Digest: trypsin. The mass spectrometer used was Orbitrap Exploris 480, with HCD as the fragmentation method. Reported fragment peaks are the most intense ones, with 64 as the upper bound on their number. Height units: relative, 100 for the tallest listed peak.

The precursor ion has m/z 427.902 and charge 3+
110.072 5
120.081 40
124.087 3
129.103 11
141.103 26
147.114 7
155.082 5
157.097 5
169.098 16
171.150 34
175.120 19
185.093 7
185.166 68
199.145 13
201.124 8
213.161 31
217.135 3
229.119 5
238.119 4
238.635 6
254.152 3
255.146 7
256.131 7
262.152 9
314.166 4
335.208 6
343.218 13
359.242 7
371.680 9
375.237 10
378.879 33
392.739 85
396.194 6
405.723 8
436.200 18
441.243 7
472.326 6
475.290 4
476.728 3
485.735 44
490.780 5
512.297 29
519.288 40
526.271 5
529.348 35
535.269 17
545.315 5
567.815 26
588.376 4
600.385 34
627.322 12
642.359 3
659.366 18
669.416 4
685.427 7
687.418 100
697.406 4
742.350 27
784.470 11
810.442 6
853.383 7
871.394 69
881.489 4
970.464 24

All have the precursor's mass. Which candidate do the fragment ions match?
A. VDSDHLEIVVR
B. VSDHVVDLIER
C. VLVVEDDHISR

C
Ion types: b and y; matched: 2 for A, 2 for B and 14 for C.

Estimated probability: 0.99
Annotated peaks: imm H = 110.072 | y1 = 175.120 | a2 = 185.166 | b2 = 213.161 | y2 = 262.152 | y5^2 = 314.166 | y6^2 = 371.680 | y3 = 375.237 | y7^2 = 436.200 | y8-H2O^2 = 476.728 | y8^2 = 485.735 | y4 = 512.297 | y9^2 = 535.269 | y5 = 627.322 | y6 = 742.350 | y7-H2O = 853.383 | y7 = 871.394 | y8 = 970.464
Probably co-isolated: APSAGLALR, 2+, precursor 428.26. Ions: b2 = 169.098 | b3 = 256.131 | y3 = 359.242 | y4 = 472.326 | y5 = 529.348 | y6 = 600.385 | y7 = 687.418 | y8 = 784.470